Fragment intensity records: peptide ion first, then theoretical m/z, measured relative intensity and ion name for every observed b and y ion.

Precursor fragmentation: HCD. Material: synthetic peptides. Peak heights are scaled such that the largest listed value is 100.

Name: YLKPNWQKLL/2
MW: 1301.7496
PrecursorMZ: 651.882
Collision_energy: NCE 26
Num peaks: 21
132.1019 3 y1
245.1860 20 y2
277.1547 23 b2
373.2809 14 y3
405.2496 9 b3
449.7609 3 y7 2+
465.7452 3 b7 2+
501.3395 5 y4
513.8083 42 y8 2+
529.7927 18 b8 2+
570.3504 6 y9 2+
586.3348 88 b9 2+
616.3453 2 b5
687.4188 3 y5
801.4617 2 y6
802.4246 10 b6
898.5145 100 y7
930.4832 36 b7
1026.6095 25 y8
1058.5781 21 b8
1139.6935 2 y9

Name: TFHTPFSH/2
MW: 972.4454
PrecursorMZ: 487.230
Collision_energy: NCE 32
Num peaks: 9
156.0768 96 y1
243.1088 40 y2
363.1719 15 y6 2+
386.1823 24 b3
390.1772 6 y3
436.7061 4 y7 2+
487.2299 100 y4
588.2776 19 y5
725.3365 9 y6

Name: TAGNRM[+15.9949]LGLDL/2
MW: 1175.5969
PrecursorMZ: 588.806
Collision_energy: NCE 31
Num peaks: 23
132.1019 32 y1
173.0921 61 b2
230.1135 8 b3
247.1288 100 y2
324.1501 6 b6 2+
360.2129 2 y3
380.6922 5 b7 2+
409.2029 22 b8 2+
417.2344 2 y4
465.7449 4 b9 2+
500.2576 14 b5
502.7633 3 y9 2+
523.2584 22 b10 2+
530.3184 3 y5
647.2930 19 b6
760.3770 39 b7
817.3985 82 b8
833.4550 6 y7
930.4825 78 b9
947.4979 7 y8
1004.5193 60 y9
1045.5095 41 b10
1075.5564 6 y10

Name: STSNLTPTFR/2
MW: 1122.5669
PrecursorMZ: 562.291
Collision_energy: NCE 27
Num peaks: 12
175.1190 4 y1
189.0870 21 b2
322.1874 2 y2
390.1619 7 b4
423.2350 2 y3
503.2460 14 b5
520.2878 100 y4
604.2937 5 b6
621.3355 93 y5
734.4196 29 y6
848.4625 22 y7
935.4945 41 y8

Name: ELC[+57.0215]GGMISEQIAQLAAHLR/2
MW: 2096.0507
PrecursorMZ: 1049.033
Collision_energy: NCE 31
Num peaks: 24
175.1190 28 y1
288.2030 18 y2
403.1646 6 b3
425.2619 27 y3
496.2990 28 y4
567.3362 28 y5
648.2480 22 b6
680.4202 30 y6
761.3320 10 b7
808.4788 21 y7
819.4432 6 y15 2+
847.9540 8 y16 2+
879.5159 60 y8
927.9693 20 y17 2+
992.6000 24 y9
1105.4652 5 b10
1120.6586 24 y10
1249.7012 23 y11
1336.7332 100 y12
1449.8173 31 y13
1580.8577 9 y14
1637.8792 6 y15
1694.9006 17 y16
1809.8622 5 b17